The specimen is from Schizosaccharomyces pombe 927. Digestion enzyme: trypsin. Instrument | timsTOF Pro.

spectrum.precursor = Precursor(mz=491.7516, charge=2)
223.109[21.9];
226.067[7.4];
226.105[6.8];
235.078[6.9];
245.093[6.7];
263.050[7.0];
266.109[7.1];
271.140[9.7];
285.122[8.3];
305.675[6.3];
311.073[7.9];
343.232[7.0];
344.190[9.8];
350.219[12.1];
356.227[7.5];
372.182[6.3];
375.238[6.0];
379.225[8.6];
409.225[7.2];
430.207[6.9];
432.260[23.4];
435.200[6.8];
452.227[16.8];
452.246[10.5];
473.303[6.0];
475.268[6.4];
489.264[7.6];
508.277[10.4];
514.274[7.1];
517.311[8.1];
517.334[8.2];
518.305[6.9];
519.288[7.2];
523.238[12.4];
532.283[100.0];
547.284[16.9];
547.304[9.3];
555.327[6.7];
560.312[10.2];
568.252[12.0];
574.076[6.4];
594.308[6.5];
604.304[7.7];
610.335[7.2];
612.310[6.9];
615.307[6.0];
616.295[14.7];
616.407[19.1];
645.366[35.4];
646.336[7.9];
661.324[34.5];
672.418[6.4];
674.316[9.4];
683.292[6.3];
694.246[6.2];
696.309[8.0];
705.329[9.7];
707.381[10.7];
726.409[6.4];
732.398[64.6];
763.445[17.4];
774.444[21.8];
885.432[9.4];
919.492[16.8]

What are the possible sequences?
1. SYSIGNVSR [very high]

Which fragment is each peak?
223.11 is a2, 271.14 is int(GNV), 344.19 is y3-17, 475.27 is y4, 514.27 is y5-18, 532.28 is y5, 645.37 is y6, 732.40 is y7